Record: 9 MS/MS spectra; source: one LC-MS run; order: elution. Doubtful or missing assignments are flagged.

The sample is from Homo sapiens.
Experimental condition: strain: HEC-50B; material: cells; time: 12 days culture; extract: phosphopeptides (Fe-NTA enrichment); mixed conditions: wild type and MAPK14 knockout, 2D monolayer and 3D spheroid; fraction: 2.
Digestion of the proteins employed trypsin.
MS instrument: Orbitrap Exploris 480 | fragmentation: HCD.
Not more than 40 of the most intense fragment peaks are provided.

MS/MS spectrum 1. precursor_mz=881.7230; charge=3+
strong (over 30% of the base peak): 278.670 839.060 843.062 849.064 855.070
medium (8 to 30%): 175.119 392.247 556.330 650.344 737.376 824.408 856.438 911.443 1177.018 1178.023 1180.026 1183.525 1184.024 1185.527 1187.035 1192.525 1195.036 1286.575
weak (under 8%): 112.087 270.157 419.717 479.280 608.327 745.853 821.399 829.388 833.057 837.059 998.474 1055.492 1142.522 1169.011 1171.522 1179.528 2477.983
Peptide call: [TMTpro]-SSGNSSSSGSGSGSTSAGSSS[Phospho]PGARR (0.85)
Matched peaks: [(112.087, "immonium R-17"), (175.119, "y1"), (270.157, "y5-17(2+)"), (278.670, "y5(2+)"), (392.247, "b1"), (479.280, "b2"), (556.330, "y5"), (650.344, "b4"), (737.376, "b5"), (745.853, "y17-98(2+)"), (824.408, "b6"), (849.064, "precursor-98(3+)"), (856.438, "y9-98"), (911.443, "b7"), (998.474, "b8"), (1055.492, "b9"), (1142.522, "b10"), (1286.575, "b12")]

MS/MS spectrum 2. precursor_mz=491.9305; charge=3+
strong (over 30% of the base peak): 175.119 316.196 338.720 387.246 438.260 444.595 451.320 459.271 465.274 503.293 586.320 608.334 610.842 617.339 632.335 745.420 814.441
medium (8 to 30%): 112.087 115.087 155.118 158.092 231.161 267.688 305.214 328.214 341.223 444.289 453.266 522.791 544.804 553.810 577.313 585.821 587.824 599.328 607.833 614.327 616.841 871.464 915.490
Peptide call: [TMTpro]-RTS[Phospho]IETNIR (0.95); alternatively [TMTpro]-RT[Phospho]SIETNIR (0.05)
The peaks do not settle the modification site.
Matched peaks, taking the likeliest candidate: [(112.087, "immonium R-17"), (158.092, "y1-17"), (175.119, "y1"), (231.161, "b1(2+)"), (305.214, "intact tag"), (316.196, "b3-98(2+)"), (459.271, "precursor-98(3+)"), (503.293, "y4"), (544.804, "b7-98(2+)"), (614.327, "y5-18"), (632.335, "y5"), (745.420, "y6"), (814.441, "y7-98"), (915.490, "y8-98")]

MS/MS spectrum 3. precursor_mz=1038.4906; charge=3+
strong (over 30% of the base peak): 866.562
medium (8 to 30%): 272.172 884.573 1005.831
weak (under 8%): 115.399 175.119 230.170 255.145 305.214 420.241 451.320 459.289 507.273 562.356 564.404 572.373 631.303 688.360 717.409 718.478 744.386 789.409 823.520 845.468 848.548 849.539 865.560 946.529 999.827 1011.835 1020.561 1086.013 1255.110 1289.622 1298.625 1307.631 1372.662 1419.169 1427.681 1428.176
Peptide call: [TMTpro]-DSPLQGS[Phospho]GQQNSQAGQRNSTSSIEPR (0.40); alternatively [TMTpro]-DSPLQGSGQQNSQAGQRNS[Phospho]TSSIEPR (0.25); alternatively [TMTpro]-DSPLQGSGQQNS[Phospho]QAGQRNSTSSIEPR (0.20)
The peaks do not settle the modification site.
Matched peaks, taking the likeliest candidate: [(175.119, "y1"), (255.145, "y2-17"), (272.172, "y2"), (305.214, "intact tag"), (420.241, "b1"), (507.273, "b2"), (688.360, "y6"), (717.409, "b4"), (789.409, "y7"), (845.468, "b5"), (1005.831, "precursor-98(3+)"), (1086.013, "y21-98(2+)"), (1255.110, "y24-98(2+)"), (1298.625, "y25-98(2+)"), (1372.662, "b24-98(2+)")]

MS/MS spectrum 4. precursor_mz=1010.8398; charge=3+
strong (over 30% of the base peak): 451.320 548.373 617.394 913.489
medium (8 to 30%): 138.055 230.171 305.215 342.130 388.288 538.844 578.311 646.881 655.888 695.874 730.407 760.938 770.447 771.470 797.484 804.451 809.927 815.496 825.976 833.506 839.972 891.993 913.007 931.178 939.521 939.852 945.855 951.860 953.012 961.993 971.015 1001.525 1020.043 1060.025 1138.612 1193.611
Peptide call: [TMTpro]-RK[TMTpro]NS[Phospho]TDLDSAPEDPTS[Phospho]PK[TMTpro] (0.90)
Matched peaks: [(305.215, "intact tag"), (342.130, "internal-PED"), (451.320, "y1"), (538.844, "b4-98(2+)"), (548.373, "y2"), (617.394, "y3-98"), (646.881, "b6-98(2+)"), (695.874, "b6(2+)"), (760.938, "b8-98(2+)"), (804.451, "b9-98(2+)"), (809.927, "b8(2+)"), (815.496, "y5-98"), (839.972, "b10-98(2+)"), (953.012, "b12-98(2+)")]

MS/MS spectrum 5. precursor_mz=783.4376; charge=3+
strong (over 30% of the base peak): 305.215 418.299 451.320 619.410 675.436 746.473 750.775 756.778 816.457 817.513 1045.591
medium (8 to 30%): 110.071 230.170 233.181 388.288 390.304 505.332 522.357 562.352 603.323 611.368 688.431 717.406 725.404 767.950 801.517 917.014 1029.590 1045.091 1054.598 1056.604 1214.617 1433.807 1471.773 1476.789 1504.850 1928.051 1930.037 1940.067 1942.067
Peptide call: [TMTpro]-LSGLAAPDYTRLS[Phospho]PAK[TMTpro] (0.99)
Matched peaks: [(305.215, "intact tag"), (390.304, "a1"), (418.299, "b1"), (451.320, "y1"), (505.332, "b2"), (522.357, "y2"), (562.352, "b3"), (611.368, "y8-98(2+)"), (619.410, "y3"), (675.436, "b4"), (688.431, "y4-98"), (717.406, "y10-98(2+)"), (725.404, "b11(2+)"), (746.473, "b5"), (750.775, "precursor-98(3+)"), (801.517, "y5-98"), (816.457, "b13-98(2+)"), (817.513, "b6"), (917.014, "y15-98(2+)"), (1029.590, "b8"), (1433.807, "y10-98"), (1504.850, "y11-98")]

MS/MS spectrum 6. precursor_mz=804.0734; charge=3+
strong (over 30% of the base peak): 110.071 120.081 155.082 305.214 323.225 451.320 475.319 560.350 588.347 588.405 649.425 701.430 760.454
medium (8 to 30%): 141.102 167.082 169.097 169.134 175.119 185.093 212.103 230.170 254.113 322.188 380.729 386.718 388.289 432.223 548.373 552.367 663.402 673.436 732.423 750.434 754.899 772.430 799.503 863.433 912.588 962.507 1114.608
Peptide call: [TMTpro]-LGNNC[Carbamidomethyl]VFAPADVTS[Phospho]EK[TMTpro] (0.50); alternatively [TMTpro]-LGNNC[Carbamidomethyl]VFAPADVT[Phospho]SEK[TMTpro] (0.40)
The peaks do not settle the modification site.
Matched peaks, taking the likeliest candidate: [(120.081, "immonium F"), (305.214, "intact tag"), (451.320, "y1"), (475.319, "b2"), (750.434, "y4-98"), (863.433, "b5"), (962.507, "b6")]

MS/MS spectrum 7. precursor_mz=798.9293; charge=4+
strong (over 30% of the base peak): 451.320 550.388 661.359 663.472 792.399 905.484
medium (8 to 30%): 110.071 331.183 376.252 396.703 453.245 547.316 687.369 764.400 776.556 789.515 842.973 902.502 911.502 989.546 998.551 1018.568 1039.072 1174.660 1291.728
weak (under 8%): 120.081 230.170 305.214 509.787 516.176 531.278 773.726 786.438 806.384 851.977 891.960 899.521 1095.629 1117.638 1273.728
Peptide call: [TMTpro]-AGNNMLLVGVHGPRT[Phospho]PC[Carbamidomethyl]EEILVK[TMTpro] (0.99)
Matched peaks: [(110.071, "immonium H"), (305.214, "intact tag"), (376.252, "b1"), (451.320, "y1"), (516.176, "internal-PC[Carbamidomethyl]EE"), (547.316, "b3"), (550.388, "y2"), (661.359, "b4"), (663.472, "y3"), (764.400, "a5"), (776.556, "y4"), (792.399, "b5"), (806.384, "b19(3+)"), (842.973, "y12-98(2+)"), (851.977, "b14-18(2+)"), (891.960, "y12(2+)"), (902.502, "b15-98(2+)"), (905.484, "b6"), (911.502, "y13-98(2+)"), (989.546, "y15-98(2+)"), (1018.568, "b7"), (1039.072, "y16-98(2+)"), (1095.629, "y17-98(2+)"), (1117.638, "b8"), (1174.660, "b9"), (1273.728, "b10"), (1291.728, "y8")]

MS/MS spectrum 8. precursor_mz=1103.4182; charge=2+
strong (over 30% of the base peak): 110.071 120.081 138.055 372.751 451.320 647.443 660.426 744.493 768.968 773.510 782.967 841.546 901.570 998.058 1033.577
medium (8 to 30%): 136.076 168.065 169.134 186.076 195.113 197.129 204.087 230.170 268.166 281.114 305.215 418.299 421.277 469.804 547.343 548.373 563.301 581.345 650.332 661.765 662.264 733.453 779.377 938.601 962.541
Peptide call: [TMTpro]-EESEES[Phospho]DDDMGFGLFD (0.90)
Matched peaks: [(120.081, "immonium F"), (281.114, "y2"), (305.215, "intact tag"), (563.301, "b2"), (650.332, "b3"), (779.377, "b4")]

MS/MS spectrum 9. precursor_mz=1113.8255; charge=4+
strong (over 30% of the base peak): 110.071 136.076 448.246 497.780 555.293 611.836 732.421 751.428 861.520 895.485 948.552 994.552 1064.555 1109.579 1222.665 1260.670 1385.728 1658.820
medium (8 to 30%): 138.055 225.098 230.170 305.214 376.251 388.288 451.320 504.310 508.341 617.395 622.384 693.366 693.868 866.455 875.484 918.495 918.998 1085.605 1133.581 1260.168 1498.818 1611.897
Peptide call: [TMTpro]-AQLDYVDLYLIHSPMSLK[TMTpro]PGEELS[Phospho]PTDENGK[TMTpro] (0.98)
Matched peaks: [(110.071, "immonium H"), (136.076, "immonium Y"), (225.098, "internal-HS"), (305.214, "intact tag"), (376.251, "b1"), (451.320, "y1"), (504.310, "b2"), (508.341, "y2"), (617.395, "b3"), (622.384, "y3"), (732.421, "b4"), (751.428, "y4"), (861.520, "internal-PMSLK[TMTpro]"), (866.455, "y5"), (895.485, "b5"), (918.495, "b13(2+)"), (918.998, "b13(2+) iso1"), (994.552, "b6"), (1064.555, "y7"), (1109.579, "b7"), (1133.581, "y8-98"), (1222.665, "b8"), (1260.168, "y18-98(2+)"), (1260.670, "y18-98(2+) iso1"), (1385.728, "b9"), (1498.818, "b10"), (1611.897, "b11"), (1658.820, "y13-98")]